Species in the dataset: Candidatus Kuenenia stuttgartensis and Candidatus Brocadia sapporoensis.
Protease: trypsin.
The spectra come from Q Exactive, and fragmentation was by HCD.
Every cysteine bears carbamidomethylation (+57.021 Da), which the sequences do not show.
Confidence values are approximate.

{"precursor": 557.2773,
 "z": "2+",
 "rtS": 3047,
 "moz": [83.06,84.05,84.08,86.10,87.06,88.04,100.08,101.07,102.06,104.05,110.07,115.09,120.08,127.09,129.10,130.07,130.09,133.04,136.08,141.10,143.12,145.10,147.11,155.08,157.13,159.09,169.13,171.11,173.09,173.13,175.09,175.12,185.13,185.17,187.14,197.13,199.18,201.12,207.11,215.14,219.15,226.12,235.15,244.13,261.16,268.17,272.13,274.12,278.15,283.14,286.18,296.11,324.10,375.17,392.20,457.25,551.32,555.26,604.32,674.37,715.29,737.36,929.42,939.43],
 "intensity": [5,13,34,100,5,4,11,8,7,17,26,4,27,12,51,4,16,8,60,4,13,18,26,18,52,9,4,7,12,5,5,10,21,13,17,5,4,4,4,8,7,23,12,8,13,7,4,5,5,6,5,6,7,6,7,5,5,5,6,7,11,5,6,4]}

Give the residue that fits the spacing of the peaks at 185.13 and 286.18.
Subtraction gives 101.05, which matches the residue mass of threonine (T) (101.05).

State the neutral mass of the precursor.
It is 1112.540 Da, since (m/z − 1.00728) × 2 gives that value.

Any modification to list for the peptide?
Nope.

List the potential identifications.
ALTLCYMNK - 99%

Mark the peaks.
m/z 84.08: imm K-NH3
m/z 86.10: imm L/I
m/z 87.06: imm N
m/z 104.05: imm M
m/z 129.10: y1-H2O
m/z 130.09: y1-NH3
m/z 133.04: imm C(cam)
m/z 136.08: imm Y
m/z 147.11: y1
m/z 157.13: a2
m/z 185.13: b2
m/z 187.14: LT-CO internal
m/z 197.13: LT-H2O internal
m/z 215.14: LT internal
m/z 244.13: y2-NH3
m/z 261.16: y2
m/z 268.17: b3-H2O
m/z 274.12: LC internal
m/z 286.18: b3
m/z 296.11: CY-CO internal
m/z 324.10: CY internal
m/z 375.17: y3-NH3
m/z 392.20: y3
m/z 555.26: y4
m/z 715.29: y5
m/z 929.42: y7

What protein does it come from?
Histidine biosynthesis bifunctional protein HisIE (hisIE, Q1PZK9, Kuenenia stuttgartiensis), residues 27 to 35.

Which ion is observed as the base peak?
mz=86.10; ion=imm L/I; description=the immonium ion of leucine or isoleucine

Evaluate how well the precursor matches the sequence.
theoretical_mz=557.2752; error=+3.8 ppm.